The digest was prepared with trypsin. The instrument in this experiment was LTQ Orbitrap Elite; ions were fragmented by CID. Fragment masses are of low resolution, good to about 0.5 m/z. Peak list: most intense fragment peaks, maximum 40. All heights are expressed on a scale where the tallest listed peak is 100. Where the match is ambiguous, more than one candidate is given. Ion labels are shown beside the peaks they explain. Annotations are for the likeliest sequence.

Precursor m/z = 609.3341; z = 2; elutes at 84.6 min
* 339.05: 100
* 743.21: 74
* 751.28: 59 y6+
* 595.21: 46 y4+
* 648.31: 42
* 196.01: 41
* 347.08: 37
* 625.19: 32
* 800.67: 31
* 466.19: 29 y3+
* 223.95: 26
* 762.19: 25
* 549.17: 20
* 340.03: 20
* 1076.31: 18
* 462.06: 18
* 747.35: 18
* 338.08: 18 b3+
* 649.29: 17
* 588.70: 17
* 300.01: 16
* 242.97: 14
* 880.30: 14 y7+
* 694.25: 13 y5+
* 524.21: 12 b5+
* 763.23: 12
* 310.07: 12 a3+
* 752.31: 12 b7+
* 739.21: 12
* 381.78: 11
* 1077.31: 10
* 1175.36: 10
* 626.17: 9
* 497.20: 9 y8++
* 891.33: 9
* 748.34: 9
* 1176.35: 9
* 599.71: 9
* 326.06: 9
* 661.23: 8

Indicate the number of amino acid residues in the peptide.
10 residues in total.

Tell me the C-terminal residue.
It is arginine (R).

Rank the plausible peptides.
(pyro)-QILEGVEYKR
Conf.: 99%

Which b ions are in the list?
b3, b5 and b7.

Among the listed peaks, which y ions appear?
y3, y4, y5, y6, y7 and y8.